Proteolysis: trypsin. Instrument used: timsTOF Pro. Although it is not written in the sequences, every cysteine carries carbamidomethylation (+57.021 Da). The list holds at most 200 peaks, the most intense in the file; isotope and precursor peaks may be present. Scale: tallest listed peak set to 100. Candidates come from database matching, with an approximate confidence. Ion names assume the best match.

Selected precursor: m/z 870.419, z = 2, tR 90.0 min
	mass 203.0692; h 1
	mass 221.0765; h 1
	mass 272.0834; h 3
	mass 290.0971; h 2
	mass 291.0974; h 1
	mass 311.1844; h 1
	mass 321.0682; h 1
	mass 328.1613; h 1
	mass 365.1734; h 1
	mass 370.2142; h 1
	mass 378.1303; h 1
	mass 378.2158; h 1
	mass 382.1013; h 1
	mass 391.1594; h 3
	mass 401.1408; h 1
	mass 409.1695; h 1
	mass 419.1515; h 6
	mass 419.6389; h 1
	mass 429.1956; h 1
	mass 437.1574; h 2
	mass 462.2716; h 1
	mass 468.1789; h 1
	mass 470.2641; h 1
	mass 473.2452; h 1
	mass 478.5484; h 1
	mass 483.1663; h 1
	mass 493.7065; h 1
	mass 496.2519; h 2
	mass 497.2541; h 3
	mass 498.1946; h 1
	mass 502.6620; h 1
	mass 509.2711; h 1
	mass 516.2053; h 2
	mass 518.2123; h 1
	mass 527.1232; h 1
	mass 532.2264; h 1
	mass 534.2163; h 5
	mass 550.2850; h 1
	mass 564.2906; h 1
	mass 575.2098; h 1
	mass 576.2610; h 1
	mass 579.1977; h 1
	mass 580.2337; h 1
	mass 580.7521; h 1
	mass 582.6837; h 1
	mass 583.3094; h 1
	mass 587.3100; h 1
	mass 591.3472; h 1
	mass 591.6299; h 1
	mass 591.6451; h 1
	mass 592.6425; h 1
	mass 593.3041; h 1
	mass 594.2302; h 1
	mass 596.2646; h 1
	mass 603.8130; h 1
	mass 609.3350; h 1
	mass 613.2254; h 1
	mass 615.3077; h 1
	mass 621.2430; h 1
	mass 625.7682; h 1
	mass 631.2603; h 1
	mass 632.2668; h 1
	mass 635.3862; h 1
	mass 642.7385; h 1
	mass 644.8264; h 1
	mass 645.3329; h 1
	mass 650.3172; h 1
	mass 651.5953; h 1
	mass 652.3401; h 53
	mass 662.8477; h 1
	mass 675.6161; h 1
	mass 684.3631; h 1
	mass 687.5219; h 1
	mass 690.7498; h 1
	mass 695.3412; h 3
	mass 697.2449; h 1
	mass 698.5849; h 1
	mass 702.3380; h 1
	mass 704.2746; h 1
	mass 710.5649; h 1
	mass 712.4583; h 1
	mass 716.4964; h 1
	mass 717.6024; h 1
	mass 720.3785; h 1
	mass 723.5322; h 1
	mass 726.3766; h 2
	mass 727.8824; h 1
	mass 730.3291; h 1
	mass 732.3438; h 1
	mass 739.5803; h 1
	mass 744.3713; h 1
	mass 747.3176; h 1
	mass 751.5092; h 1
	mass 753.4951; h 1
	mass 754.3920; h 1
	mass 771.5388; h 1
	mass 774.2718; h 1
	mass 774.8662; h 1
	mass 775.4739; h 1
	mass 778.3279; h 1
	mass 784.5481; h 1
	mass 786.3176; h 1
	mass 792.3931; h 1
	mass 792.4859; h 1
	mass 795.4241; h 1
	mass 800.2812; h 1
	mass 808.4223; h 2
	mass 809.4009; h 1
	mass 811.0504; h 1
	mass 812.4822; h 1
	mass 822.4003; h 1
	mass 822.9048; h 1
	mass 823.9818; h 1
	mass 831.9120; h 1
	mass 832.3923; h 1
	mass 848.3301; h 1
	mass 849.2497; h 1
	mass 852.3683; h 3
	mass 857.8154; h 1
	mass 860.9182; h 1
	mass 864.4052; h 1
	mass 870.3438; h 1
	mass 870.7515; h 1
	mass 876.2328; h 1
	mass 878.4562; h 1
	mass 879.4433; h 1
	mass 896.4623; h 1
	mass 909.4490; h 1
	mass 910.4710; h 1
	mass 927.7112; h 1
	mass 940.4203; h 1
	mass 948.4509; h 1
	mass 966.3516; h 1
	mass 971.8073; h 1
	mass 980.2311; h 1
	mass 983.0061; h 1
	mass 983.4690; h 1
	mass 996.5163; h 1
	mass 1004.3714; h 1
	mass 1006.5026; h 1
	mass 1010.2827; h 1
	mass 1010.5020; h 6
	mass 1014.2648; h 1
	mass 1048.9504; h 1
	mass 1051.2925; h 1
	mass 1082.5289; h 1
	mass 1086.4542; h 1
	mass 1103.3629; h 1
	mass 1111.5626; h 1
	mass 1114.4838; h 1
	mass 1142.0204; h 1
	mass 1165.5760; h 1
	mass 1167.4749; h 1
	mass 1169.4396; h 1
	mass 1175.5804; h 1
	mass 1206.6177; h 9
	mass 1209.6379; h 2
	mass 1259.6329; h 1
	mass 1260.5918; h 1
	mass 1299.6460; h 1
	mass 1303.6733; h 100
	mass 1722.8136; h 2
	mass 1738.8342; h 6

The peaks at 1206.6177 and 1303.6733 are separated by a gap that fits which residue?
The match is proline (P): gap 97.0556, residue mass 97.0528.

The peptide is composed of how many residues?
Residues: 14.

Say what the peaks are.
y_10: 1303.6733
y_10^2+: 652.3401
y_9: 1206.6177
b_4-18: 419.1515
y_7: 1010.5020
b_5: 534.2163
b_3-18: 272.0834
int(PPVTNW): 695.3412
b_5-18: 516.2053
b_3: 290.0971
y_3: 496.2519
y_9^2+: 603.8130
b_10-17: 1114.4838
y_4: 609.3350
b_3 M+1: 291.0974
int(PPVTN): 509.2711
b_7: 730.3291
y_6: 909.4490
a_7: 702.3380

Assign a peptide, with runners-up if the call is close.
SDSFPPVTNWLWYK (99%)

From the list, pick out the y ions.
y3, y4, y6, y7, y9 and y10.

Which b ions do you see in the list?
b3, b5 and b7.